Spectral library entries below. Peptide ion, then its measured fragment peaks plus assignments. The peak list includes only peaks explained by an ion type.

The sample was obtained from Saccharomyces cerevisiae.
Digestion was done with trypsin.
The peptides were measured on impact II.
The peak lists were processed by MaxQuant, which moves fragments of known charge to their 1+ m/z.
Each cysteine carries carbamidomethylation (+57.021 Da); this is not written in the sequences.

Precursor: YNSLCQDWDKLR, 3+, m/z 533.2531
250.123 | 145 "a2"
261.090 | 167 "b2-NH3"
278.113 | 310 "b2"
315.165 | 147 "internal-NSL"
416.298 | 127 "y3"
517.209 | 94 "internal-LCQD"
527.253 | 87 "p-H2O^3+"
531.324 | 262 "y4"
660.821 | 415 "y10^2+"
709.327 | 209 "y11-NH3^2+"
717.403 | 138 "y5"
832.437 | 325 "y6"
1120.526 | 999 "y8"
1233.609 | 284 "y9"
1434.682 | 407 "y11"
ID confidence: 99%